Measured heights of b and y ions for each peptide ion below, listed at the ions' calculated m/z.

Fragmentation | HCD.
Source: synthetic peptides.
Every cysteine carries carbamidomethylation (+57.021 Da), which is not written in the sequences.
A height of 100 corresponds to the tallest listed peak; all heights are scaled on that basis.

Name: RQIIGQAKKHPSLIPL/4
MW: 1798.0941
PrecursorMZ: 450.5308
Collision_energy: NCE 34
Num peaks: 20
132.102 56 y1
229.155 95 y2
256.171 4 b4^2+
285.167 6 b2
384.230 5 b7^2+
398.251 27 b3
448.277 4 b8^2+
448.933 36 b12^3+
486.628 100 b13^3+
511.335 16 b4
512.325 9 b9^2+
524.323 46 b14^3+
568.357 12 b5
580.854 14 b10^2+
629.381 6 b11^2+
672.897 6 b12^2+
696.415 12 b6
729.439 40 b13^2+
767.452 10 b7
895.547 4 b8

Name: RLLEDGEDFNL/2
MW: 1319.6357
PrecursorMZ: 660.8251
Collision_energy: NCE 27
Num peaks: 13
132.102 15 y1
246.145 24 y2
270.192 6 b2
383.277 15 b3
464.722 9 b8^2+
512.319 29 b4
538.256 8 b9^2+
627.346 12 b5
684.367 9 b6
813.410 29 b7
928.437 100 b8
1075.505 65 b9
1189.548 24 b10

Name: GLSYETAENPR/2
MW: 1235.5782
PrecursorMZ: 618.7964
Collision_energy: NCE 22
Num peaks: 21
171.113 22 b2
175.119 1 y1
258.145 27 b3
272.172 39 y2
386.215 31 y3
408.696 4 y7^2+
421.208 7 b4
490.228 20 y8^2+
515.257 39 y4
533.744 53 y9^2+
550.251 23 b5
586.294 49 y5
590.286 2 y10^2+
651.298 12 b6
687.342 100 y6
722.336 9 b7
816.385 84 y7
851.378 9 b8
965.421 13 b9
979.448 32 y8
1066.480 37 y9

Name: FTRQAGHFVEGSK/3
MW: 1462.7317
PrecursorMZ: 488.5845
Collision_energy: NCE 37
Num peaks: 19
147.113 42 y1
234.145 11 y2
249.123 4 b2
291.166 34 y3
399.704 100 b7^2+
405.224 11 b3
420.209 25 y4
473.238 49 b8^2+
519.277 27 y5
522.772 13 b9^2+
533.283 10 b4
587.294 6 b10^2+
604.320 12 b5
615.804 6 b11^2+
658.839 3 y12^2+
661.342 86 b6
666.346 25 y6
798.401 44 b7
945.469 6 b8

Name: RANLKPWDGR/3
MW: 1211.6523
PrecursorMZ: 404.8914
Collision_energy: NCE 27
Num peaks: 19
175.119 2 y1
228.140 1 b4^2+
228.146 1 b2
232.140 23 y2
292.187 5 b5^2+
315.653 82 y5^2+
340.714 11 b6^2+
342.188 14 b3
347.167 11 y3
379.701 2 y6^2+
433.753 2 b7^2+
455.272 64 b4
491.267 10 b8^2+
519.778 2 b9^2+
528.783 3 y9^2+
533.247 19 y4
583.367 42 b5
630.299 100 y5
758.394 1 y6

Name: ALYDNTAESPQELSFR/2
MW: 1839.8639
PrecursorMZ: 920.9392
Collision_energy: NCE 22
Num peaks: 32
175.119 7 y1
185.128 12 b2
322.187 13 y2
348.192 8 b3
409.219 44 y3
463.219 12 b4
522.303 17 y4
577.262 11 b5
651.346 8 y5
678.309 22 b6
689.833 2 y12^2+
747.347 4 y13^2+
749.346 12 b7
779.405 2 y6
828.879 35 y14^2+
876.457 86 y7
878.389 26 b8
885.421 2 y15^2+
963.489 100 y8
965.421 23 b9
1062.474 1 b10
1092.532 60 y9
1163.569 55 y10
1190.532 3 b11
1264.617 20 y11
1319.575 7 b12
1378.660 14 y12
1432.659 11 b13
1493.687 15 y13
1519.691 3 b14
1656.750 3 y14
1666.760 1 b15

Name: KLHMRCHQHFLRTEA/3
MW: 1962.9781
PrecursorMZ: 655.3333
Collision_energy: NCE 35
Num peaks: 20
242.186 8 b2
295.169 6 y5^2+
379.245 3 b3
437.233 30 y7^2+
476.246 6 y4
482.242 15 b7^2+
546.271 25 b8^2+
589.330 23 y5
614.801 14 b9^2+
666.387 5 b5
688.335 8 b10^2+
727.857 15 y11^2+
736.399 62 y6
793.377 52 y12^2+
861.907 100 y13^2+
873.451 47 b13^2+
873.458 47 y7
918.449 42 y14^2+
963.476 11 b7
1001.516 9 y8

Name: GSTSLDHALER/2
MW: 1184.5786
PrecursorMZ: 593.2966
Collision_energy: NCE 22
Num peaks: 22
145.061 5 b2
175.119 32 y1
304.162 17 y2
313.174 7 y5^2+
333.140 7 b4
417.246 19 y3
427.230 11 y7^2+
446.225 11 b5
470.746 58 y8^2+
488.283 35 y4
521.270 98 y9^2+
561.251 19 b6
564.786 37 y10^2+
625.342 65 y5
698.310 23 b7
740.369 100 y6
769.348 16 b8
853.453 36 y7
882.432 12 b9
940.485 24 y8
1011.474 30 b10
1041.532 7 y9